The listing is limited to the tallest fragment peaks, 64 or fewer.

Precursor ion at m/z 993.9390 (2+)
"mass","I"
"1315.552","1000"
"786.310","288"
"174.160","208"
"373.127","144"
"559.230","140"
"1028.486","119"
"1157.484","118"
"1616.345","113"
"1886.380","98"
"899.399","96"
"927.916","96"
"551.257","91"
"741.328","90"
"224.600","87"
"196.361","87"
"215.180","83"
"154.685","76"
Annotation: y3 +HC[Carbamidomethyl]G at 373.13, y8 at 786.31, y9 +L at 899.40, y11 +EE at 1157.48, y13 +SA at 1315.55, b6 at 559.23
Interpretation: AATGEEISAEELGGADLHC[Carbamidomethyl]G 0.90
Modifications: carbamidomethylation on C19 | Chemical formula: C80H127N23O34S | Monoisotopic mass: 1985.8636 Da | Intensity explained: 61% | Backbone bonds with an ion: 6 of 19 | Order not shown by the fragments: A1-E6, S8-A9, G13-L17, H18-G20

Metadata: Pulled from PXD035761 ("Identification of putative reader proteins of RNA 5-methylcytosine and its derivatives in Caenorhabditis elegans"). The material is from Caenorhabditis elegans. Conditions of this sample: material: whole worm lysate, RNA bait pulldown; time: gravid adult; medium: NGM plates with E. coli HB101. Proteins were cut into peptides with trypsin. Measurements were performed with Q Exactive as the instrument. Fragments with a clear isotope pattern were recalculated as singly charged ions.